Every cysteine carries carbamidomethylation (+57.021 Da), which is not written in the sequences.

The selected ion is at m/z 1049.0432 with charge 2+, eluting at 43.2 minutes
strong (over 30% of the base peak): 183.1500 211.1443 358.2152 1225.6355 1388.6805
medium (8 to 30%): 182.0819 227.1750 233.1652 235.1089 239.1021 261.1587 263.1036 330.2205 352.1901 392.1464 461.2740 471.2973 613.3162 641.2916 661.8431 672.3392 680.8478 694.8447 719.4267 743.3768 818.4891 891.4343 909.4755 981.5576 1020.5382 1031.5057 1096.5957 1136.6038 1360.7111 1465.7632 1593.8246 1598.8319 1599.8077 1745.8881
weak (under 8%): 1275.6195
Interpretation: LLQNIHVYDEYPLFIGY, probability 99%
Modified residues: none
Chemical formula: C102H145N21O27
Monoisotopic mass: 2096.0619 Da
Precursor mass error: +4.8 ppm
Cleavages seen: 12 of 16
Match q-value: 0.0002
Precursor neutral mass: 2096.072 Da
Order not fixed by the main ion series: Q3-H6
Fragment assignments: 1388.6805 b11; 1225.6355 b10; 211.1443 int. PL; 358.2152 int. PLF; 183.1500 int. PL-CO; 818.4891 b7; 981.5576 b8; 1598.8319 b13; 719.4267 b6; 743.3768 b12²⁺; 613.3162 b10²⁺; 1096.5957 b9; 1745.8881 b14; 694.8447 b11²⁺; 227.1750 b2; 182.0819 y1; 352.1901 y3; 239.1021 y2; 471.2973 int. PLFI
Likely co-fragmented peptide: DFELQDTLNIADYVSLNK/2 at m/z 1049.52, with 261.1587 y2; 263.1036 b2; 392.1464 b3; 461.2740 y4; 909.4755 y8; 1136.6038 y10; 1465.7632 y13; 1593.8246 y14

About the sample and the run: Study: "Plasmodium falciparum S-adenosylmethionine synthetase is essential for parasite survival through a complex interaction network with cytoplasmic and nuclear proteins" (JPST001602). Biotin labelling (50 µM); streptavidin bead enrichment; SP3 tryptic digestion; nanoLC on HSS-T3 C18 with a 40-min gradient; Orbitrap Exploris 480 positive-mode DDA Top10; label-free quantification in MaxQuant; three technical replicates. Recorded for this sample: organism: Plasmodium falciparum; strain: NF54; extract: streptavidin pull-down of biotinylated proteins; method: nanoLC-MS/MS Orbitrap Exploris 480 DDA positive mode. Peptides were produced with trypsin as the protease. The fragmentation method was HCD.